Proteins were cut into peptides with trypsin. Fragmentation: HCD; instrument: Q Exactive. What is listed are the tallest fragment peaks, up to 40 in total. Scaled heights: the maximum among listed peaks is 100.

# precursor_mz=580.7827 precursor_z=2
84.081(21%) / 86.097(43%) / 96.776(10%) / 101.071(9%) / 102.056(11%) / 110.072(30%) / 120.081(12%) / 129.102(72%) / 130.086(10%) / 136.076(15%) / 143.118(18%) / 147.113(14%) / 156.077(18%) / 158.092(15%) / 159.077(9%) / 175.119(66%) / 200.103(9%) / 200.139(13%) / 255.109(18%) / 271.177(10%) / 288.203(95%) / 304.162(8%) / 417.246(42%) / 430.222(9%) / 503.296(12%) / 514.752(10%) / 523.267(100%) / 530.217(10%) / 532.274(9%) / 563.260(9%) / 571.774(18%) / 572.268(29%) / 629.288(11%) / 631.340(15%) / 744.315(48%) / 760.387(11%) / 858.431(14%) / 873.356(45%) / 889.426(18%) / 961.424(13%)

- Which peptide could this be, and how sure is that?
  DREEVDELR
Confidence: 99%

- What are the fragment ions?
  175.12 is y1 +R | 288.20 is y2 +L | 417.25 is y3 +E | 532.27 is y4 +D | 631.34 is y5 +V | 760.39 is y6 +E | 889.43 is y7 +E | 523.27 is y8²⁺ +R | 530.22 is b4 | 629.29 is b5 +V | 744.32 is b6 +D | 873.36 is b7 +E | 158.09 is y1-NH3 | 271.18 is y2-NH3 | 514.75 is y8-NH3²⁺ | 255.11 is b2-NH3 | 571.77 is p-H2O²⁺ | 572.27 is p-NH3²⁺ | 86.10 is immonium L/I | 102.06 is immonium E

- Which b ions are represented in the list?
  b4, b5, b6 and b7.

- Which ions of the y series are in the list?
  y1, y2, y3, y4, y5, y6, y7 and y8.